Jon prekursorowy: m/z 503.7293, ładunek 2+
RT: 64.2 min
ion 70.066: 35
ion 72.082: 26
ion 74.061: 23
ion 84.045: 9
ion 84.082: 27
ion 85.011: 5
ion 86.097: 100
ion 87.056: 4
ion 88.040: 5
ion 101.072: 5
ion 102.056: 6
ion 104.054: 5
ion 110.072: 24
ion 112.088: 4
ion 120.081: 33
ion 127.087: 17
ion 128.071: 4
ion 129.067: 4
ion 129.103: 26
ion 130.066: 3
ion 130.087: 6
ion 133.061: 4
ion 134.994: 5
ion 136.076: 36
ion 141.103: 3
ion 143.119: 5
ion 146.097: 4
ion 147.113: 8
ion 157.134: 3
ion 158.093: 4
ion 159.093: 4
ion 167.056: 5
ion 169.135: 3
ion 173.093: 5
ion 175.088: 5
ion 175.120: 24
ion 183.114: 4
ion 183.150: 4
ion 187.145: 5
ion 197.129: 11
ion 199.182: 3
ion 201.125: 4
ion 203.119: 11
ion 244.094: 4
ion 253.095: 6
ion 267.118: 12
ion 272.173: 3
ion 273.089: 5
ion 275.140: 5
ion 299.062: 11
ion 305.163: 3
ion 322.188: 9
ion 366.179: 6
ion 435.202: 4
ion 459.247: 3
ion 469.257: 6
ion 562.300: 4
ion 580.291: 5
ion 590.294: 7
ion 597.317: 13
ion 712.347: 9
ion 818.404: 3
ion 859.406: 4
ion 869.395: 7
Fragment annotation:
y1 175.120
y2 322.188
y3 469.257
y4 597.317
y5 712.347
y6 859.406
y1-NH3 158.093
y2-NH3 305.163
y4-NH3 580.291
a2 267.118
immonium Q-NH3 84.045
immonium D 88.040
immonium Q 101.072
immonium M 104.054
immonium R-NH3 112.088
immonium F 120.081
Rank 1: M(+15.99)FDQFFR (firm, 99%)
PTMs: oxidation on M1
Elemental formula: C47H63N11O12S
Monoisotopic mass: 1005.4378 Da
Precursor mass error: +6.2 ppm
Explained intensity: 23%
Cleavages seen: 6 of 6
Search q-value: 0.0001
Measured neutral mass: 1005.444 Da

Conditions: Organisms in this study: Candidatus Kuenenia stuttgartensis and Candidatus Brocadia sapporoensis. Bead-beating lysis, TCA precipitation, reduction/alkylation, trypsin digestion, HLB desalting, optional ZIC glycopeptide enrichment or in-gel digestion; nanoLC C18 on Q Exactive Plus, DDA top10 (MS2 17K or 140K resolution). Experimental condition: material: enrichment culture biomass. The proteins had been digested by trypsin. Fragmentation was carried out by HCD.